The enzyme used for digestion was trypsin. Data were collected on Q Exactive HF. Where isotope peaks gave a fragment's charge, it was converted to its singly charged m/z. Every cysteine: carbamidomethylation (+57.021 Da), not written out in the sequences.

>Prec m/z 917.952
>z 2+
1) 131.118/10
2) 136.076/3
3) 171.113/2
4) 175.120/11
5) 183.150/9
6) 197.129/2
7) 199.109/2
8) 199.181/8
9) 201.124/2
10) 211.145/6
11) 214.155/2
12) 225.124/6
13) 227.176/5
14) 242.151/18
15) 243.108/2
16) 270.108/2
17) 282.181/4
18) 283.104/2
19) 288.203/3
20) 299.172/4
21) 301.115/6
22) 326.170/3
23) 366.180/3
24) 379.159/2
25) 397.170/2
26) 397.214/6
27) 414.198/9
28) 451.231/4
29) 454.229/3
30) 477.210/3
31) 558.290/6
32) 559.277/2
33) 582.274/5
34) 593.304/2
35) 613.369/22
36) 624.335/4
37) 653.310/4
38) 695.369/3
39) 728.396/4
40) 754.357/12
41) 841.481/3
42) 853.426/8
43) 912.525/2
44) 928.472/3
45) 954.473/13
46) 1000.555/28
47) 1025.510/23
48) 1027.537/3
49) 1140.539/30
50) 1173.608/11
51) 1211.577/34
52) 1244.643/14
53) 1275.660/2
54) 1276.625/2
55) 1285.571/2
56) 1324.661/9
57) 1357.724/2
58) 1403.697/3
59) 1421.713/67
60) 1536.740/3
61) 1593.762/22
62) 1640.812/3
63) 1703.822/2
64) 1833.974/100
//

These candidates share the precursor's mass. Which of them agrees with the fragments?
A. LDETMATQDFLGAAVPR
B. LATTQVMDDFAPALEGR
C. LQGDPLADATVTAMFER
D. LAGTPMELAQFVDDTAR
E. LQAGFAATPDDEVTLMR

Answer C: LQGDPLADATVTAMFER. The b and y ion matches total 1 for A, 1 for B, 19 for C, 3 for D and 3 for E.

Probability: 0.99
Peaks accounted for: 175.120 (y1), 183.150 (internal PL-CO), 201.124 (internal TV), 211.145 (internal PL), 214.155 (a2), 225.124 (b2-NH3), 242.151 (b2), 270.108 (internal GDP), 282.181 (internal PLA), 299.172 (b3), 301.115 (internal QGD), 326.170 (internal DPL), 397.170 (b4-NH3), 414.198 (b4), 451.231 (y3), 582.274 (y4), 624.335 (b6), 653.310 (y5), 695.369 (b7), 754.357 (y6), 853.426 (y7), 954.473 (y8), 1025.510 (y9), 1140.539 (y10), 1211.577 (y11), 1324.661 (y12), 1403.697 (y13-H2O), 1421.713 (y13), 1536.740 (y14), 1593.762 (y15), 1703.822 (y16-H2O)